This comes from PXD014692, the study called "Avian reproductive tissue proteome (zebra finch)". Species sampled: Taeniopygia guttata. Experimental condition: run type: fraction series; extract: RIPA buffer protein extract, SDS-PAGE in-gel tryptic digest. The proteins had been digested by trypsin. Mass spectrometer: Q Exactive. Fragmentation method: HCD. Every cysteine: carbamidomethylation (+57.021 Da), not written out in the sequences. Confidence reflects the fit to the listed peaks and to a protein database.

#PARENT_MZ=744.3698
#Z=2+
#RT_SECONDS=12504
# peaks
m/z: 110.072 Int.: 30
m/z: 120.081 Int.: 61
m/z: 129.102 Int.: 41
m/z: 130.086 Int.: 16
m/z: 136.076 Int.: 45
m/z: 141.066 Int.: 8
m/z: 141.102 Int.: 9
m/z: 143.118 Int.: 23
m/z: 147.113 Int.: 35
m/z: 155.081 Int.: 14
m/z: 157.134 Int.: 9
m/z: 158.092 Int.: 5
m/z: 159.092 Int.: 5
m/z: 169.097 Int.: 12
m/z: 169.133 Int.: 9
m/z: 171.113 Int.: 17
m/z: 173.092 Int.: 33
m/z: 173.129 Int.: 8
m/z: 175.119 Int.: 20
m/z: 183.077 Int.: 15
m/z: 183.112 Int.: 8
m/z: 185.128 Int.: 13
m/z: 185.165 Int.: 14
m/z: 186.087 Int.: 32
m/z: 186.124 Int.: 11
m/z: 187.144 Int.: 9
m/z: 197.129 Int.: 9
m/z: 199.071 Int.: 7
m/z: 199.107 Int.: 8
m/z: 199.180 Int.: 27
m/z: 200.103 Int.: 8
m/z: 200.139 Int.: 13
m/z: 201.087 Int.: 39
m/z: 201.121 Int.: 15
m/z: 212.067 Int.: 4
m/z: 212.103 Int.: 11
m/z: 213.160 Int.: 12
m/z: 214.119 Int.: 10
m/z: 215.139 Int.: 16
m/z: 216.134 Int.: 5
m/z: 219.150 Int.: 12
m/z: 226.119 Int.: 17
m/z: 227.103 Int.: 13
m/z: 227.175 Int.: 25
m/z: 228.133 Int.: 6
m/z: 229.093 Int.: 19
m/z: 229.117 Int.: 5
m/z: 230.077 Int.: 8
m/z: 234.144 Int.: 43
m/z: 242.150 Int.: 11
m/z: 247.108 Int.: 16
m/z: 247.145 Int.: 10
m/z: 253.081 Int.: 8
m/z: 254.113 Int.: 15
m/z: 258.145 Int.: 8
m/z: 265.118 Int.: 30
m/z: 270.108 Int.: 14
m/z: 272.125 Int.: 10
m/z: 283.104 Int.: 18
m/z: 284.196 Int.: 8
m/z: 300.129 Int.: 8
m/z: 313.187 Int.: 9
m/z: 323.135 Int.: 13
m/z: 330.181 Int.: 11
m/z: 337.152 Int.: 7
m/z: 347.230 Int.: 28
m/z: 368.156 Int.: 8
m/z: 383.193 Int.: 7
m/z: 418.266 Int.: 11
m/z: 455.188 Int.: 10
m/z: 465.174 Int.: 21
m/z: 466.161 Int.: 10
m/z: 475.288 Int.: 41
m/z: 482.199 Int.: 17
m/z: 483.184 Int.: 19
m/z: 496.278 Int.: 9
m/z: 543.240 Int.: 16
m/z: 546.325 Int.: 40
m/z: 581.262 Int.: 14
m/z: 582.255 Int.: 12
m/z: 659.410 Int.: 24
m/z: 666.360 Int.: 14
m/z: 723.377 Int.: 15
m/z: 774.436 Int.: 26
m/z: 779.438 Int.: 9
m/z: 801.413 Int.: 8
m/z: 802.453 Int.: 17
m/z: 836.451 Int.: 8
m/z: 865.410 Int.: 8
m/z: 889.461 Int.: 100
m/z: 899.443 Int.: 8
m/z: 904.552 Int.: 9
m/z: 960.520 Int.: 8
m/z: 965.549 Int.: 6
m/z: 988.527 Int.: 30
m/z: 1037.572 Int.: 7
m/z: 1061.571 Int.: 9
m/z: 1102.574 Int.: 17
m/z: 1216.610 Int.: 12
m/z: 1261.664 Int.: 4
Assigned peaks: y9 (889.46) | y2 (234.14) | y5 (475.29) | y1-H2O (129.10) | y6 (546.33) | b2 (201.09) | y1 (147.11) | a2 (173.09) | y10 (988.53) | y3 (347.23) | y8 (774.44) | y7 (659.41) | b5-NH3 (483.18) | b5-H2O (482.20) | y11 (1102.57) | y1-NH3 (130.09) | b2-H2O (183.08) | b3-H2O (254.11) | b6-H2O (581.26) | b6-NH3 (582.26) | y12 (1216.61) | internal LAG (242.15) | y4 (418.27) | b3 (272.13) | internal LAGA (313.19) | internal ANN (300.13) | b4-H2O (368.16) | internal AGA (200.10) | y2-H2O (216.13)
Ranking:
1. EAANNVDDLAGALSK, probability 0.99
Mods: none
Molecular formula: C61H102N18O25
Calculated mass: 1486.7264 Da
Precursor error: -0.9 ppm
Share of listed intensity explained: 42%
Bond coverage: 13 of 14
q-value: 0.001
Peptide ends: one end was not made by the enzyme
Order taken from the database: E1-A2